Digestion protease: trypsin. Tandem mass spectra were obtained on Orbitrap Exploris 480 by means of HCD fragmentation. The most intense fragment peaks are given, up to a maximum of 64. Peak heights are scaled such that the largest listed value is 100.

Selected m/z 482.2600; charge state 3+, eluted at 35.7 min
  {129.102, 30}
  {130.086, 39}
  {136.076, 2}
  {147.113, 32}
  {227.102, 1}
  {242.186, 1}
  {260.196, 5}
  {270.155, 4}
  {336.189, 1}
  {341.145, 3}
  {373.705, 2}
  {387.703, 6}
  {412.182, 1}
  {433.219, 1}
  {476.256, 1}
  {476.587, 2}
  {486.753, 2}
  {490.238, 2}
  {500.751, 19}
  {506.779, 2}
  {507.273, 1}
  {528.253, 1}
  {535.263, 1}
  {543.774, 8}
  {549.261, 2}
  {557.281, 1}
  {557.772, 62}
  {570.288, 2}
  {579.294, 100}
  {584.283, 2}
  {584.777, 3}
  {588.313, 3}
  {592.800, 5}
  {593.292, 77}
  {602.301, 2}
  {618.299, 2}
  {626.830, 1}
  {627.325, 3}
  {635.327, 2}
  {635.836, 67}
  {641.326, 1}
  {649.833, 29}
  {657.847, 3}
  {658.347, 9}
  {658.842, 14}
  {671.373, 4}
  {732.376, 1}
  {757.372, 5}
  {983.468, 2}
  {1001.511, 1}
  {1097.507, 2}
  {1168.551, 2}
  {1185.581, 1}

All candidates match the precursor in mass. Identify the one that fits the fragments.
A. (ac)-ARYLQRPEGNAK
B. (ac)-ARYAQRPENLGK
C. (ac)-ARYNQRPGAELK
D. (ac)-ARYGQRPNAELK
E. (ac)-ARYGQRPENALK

Selected: E, (ac)-ARYGQRPENALK.

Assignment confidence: 0.99
Annotated peaks: y(1)-H2O at 129.102, y(1)-NH3 at 130.086, imm. Y at 136.076, y(1) at 147.113, PE internal at 227.102, y(2)-H2O at 242.186, y(2) at 260.196, b(2) at 270.155, y(6)^2+ at 336.189, PEN internal at 341.145, b(6)^2+ at 387.703, PENA internal at 412.182, b(3) at 433.219, prec-H2O^3+ at 476.256, prec-NH3^3+ at 476.587, b(4) at 490.238, b(8)^2+ at 500.751, y(9)^2+ at 506.779, b(9)-NH3^2+ at 549.261, b(9)^2+ at 557.772, b(10)-H2O^2+ at 584.283, b(10)-NH3^2+ at 584.777, y(10)^2+ at 588.313, b(10)^2+ at 593.292, b(5) at 618.299, b(11)-NH3^2+ at 641.326, b(11)^2+ at 649.833, y(11)-NH3^2+ at 657.847, y(6) at 671.373, b(6)-NH3 at 757.372, b(8)-NH3 at 983.468, b(9)-NH3 at 1097.507, b(10)-NH3 at 1168.551, b(10) at 1185.581